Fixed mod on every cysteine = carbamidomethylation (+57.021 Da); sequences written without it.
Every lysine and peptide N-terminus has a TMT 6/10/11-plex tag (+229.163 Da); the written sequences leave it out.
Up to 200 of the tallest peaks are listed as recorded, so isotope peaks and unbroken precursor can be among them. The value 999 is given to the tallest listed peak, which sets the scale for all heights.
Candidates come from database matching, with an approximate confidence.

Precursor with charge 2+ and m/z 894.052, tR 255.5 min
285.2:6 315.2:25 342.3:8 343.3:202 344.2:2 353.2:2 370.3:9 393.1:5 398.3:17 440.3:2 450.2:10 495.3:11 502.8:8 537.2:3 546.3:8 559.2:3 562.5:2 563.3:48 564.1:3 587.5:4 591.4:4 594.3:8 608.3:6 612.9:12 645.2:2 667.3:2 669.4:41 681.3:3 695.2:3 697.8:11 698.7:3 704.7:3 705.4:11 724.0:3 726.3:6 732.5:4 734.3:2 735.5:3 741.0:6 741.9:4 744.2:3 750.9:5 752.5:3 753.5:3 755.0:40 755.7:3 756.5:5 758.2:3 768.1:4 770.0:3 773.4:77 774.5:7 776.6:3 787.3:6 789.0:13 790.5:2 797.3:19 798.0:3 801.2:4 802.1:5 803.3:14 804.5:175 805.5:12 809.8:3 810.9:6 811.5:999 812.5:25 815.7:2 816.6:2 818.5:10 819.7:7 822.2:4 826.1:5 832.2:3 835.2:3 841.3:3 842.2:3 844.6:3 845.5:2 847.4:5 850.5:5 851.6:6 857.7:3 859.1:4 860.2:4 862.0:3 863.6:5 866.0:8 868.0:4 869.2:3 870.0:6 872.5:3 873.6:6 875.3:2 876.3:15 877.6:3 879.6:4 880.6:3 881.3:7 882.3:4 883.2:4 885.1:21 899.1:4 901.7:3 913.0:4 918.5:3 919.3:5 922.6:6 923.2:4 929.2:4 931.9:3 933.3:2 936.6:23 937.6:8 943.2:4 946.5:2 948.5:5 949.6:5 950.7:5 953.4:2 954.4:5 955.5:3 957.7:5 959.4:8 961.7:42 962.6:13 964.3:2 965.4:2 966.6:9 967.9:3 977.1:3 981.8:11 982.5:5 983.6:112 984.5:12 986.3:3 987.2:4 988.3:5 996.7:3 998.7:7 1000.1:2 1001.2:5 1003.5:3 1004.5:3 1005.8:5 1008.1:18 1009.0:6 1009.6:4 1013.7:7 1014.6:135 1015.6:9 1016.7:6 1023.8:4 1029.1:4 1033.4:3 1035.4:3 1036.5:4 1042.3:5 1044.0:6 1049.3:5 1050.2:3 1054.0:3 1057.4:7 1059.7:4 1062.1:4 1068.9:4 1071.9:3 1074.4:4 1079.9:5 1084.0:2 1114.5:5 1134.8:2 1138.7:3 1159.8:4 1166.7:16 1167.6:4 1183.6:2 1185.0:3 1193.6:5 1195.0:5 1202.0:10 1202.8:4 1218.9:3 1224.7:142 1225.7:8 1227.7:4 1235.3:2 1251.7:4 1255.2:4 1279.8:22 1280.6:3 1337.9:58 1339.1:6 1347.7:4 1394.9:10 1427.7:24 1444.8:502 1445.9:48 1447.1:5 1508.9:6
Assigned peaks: 563.3 y5, 773.4 y7 +PI, 983.6 y9 +PL, 1444.8 y14, 343.3 b1 +L, 804.5 b6, 1014.6 b8 +PL, 1224.7 b10 +PI, 1337.9 b11 +I, 1427.7 y14-NH3, 315.2 a1, 885.1 precursor-H2O(2+), 564.1 y5 13C, 774.5 y7 13C, 805.5 b6 13C, 984.5 y9 13C, 1015.6 b8 13C, 1225.7 b10 13C, 1445.9 y14 13C
Best match: LPPGPIPLPIIGNIF
Chance of being right: 0.90
Modified residues: only the fixed ones; Molecular formula: C86[13C]4H144N17[15N]O19; Calculated monoisotopic mass: 1786.0960 Da; Intensity explained: 44%; Neutral mass: 1786.089 Da; Cleavage: one end was not made by the enzyme; Order not shown by the fragments: P2-I6, P7-L8, P9-I10, G12-F15

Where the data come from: Biological source: Rattus norvegicus. enzyme=trypsin. The mass spectrometer used was Orbitrap Fusion Lumos, with CID as the fragmentation method. Fragment tolerance: 0.5 m/z.